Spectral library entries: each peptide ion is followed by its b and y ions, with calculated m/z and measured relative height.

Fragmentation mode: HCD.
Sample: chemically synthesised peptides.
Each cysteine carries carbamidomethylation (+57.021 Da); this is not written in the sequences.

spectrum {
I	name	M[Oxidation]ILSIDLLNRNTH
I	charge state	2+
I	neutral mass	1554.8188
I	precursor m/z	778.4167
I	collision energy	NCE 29
* 156.077  556 y1
* 257.124  111 y2
* 261.127  926 b2
* 374.211  852 b3
* 461.243  222 b4
* 591.815  185 y10^2
* 641.311  296 y5
* 648.357  444 y11^2
* 689.354  148 b6
* 754.395  296 y6
* 867.480  370 y7
* 982.506  852 y8
* 1095.591  333 y9
* 1182.623  1000 y10
* 1295.707  667 y11
* 1400.757  148 b12
* 1408.791  111 y12
}

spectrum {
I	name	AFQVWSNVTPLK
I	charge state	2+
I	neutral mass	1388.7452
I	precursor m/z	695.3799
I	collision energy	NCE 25
* 147.113  80 y1
* 219.113  270 b2
* 260.197  20 y2
* 347.171  1000 b3
* 357.250  670 y3
* 446.240  400 b4
* 458.297  350 y4
* 472.764  40 y8^2
* 557.366  50 y5
* 586.327  230 y10^2
* 632.319  120 b5
* 659.861  40 y11^2
* 671.409  120 y6
* 719.351  30 b6
* 758.441  430 y7
* 833.394  10 b7
* 932.462  70 b8
* 944.520  800 y8
* 1033.510  70 b9
* 1043.588  400 y9
* 1171.647  100 y10
}

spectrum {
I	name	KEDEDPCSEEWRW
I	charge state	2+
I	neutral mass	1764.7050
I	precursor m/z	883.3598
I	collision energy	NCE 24
* 361.198  40 y2
* 373.172  150 b3
* 502.214  110 b4
* 547.278  200 y3
* 617.241  1000 b5
* 676.320  110 y4
* 781.315  230 b12^2
* 874.325  190 b7
* 892.395  60 y6
* 1090.399  70 b9
* 1149.478  900 y8
* 1219.442  60 b10
* 1264.505  90 y9
* 1393.548  70 y10
}

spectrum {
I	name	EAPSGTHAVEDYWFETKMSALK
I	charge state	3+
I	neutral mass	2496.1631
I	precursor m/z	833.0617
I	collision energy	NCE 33
* 147.113  491 y1
* 201.087  123 b2
* 260.197  211 y2
* 331.234  123 y3
* 389.728  140 y7^2
* 418.266  263 y4
* 527.784  246 y9^2
* 549.307  368 y5
* 620.823  193 y10^2
* 677.401  281 y6
* 702.355  140 y11^2
* 751.337  105 b8
* 778.449  526 y7
* 850.405  175 b9
* 907.492  860 y8
* 977.972  140 y16^2
* 979.448  105 b10
* 1054.560  1000 y9
* 1094.475  316 b11
* 1100.523  140 y19^2
* 1149.049  105 y20^2
* 1257.538  368 b12
* 1403.703  140 y11
}

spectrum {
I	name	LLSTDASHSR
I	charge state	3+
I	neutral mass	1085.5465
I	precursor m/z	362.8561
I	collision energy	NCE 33
* 175.119  560 y1
* 200.109  70 y3^2
* 227.175  100 b2
* 243.625  110 y4^2
* 262.151  260 y2
* 279.143  170 y5^2
* 336.657  190 y6^2
* 387.180  220 y7^2
* 399.210  330 y3
* 430.696  70 y8^2
* 486.242  730 y4
* 487.239  130 y9^2
* 557.279  960 y5
* 672.306  1000 y6
* 773.354  200 y7
* 860.386  190 y8
}

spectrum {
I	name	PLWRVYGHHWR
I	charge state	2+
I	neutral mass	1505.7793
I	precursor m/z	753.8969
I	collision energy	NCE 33
* 175.119  1000 y1
* 211.144  150 b2
* 361.198  150 y2
* 498.257  100 y3
* 553.325  120 b4
* 573.801  240 b9^2
* 635.316  80 y4
* 648.828  130 y9^2
* 666.841  230 b10^2
* 692.338  210 y5
* 855.401  340 y6
* 954.469  260 y7
* 1009.537  370 b8
* 1146.596  210 b9
* 1332.675  230 b10
}

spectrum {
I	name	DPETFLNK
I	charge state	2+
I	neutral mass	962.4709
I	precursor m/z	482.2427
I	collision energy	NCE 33
* 147.113  760 y1
* 213.087  620 b2
* 261.156  1000 y2
* 342.130  290 b3
* 374.240  600 y3
* 424.729  700 y7^2
* 443.177  160 b4
* 521.308  560 y4
* 590.246  60 b5
* 622.356  980 y5
* 703.330  80 b6
* 751.398  800 y6
* 848.451  60 y7
}

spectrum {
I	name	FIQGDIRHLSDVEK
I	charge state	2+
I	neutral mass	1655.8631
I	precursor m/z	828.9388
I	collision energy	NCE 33
* 147.113  560 y1
* 261.160  320 b2
* 276.155  470 y2
* 375.224  430 y3
* 389.218  170 b3
* 490.251  160 y4
* 548.809  130 y9^2
* 561.267  170 b5
* 577.283  210 y5
* 584.317  100 b10^2
* 641.831  1000 b11^2
* 690.367  300 y6
* 691.365  310 b12^2
* 698.863  310 y12^2
* 755.405  190 y13^2
* 755.886  620 b13^2
* 830.452  130 b7
* 967.511  190 b8
* 983.527  130 y8
* 1096.611  540 y9
* 1268.659  400 y11
* 1282.654  870 b11
* 1381.722  230 b12
* 1396.718  320 y12
* 1510.765  160 b13
}

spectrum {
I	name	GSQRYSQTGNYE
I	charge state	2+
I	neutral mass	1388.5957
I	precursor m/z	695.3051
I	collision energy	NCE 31
* 148.060  300 y1
* 273.119  150 b3
* 311.124  860 y2
* 429.220  200 b4
* 454.715  130 b8^2
* 483.225  80 b9^2
* 540.247  200 b10^2
* 592.284  160 b5
* 621.779  460 b11^2
* 679.316  210 b6
* 711.294  80 y6
* 807.374  710 b7
* 908.422  340 b8
* 965.444  350 b9
* 1079.486  1000 b10
* 1242.550  90 b11
}

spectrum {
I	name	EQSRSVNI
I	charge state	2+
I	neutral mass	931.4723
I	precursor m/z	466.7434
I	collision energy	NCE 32
* 132.102  635 y1
* 246.145  354 y2
* 258.108  115 b2
* 501.242  73 b4
* 588.274  156 b5
* 675.378  1000 y6
* 687.342  385 b6
* 801.385  646 b7
}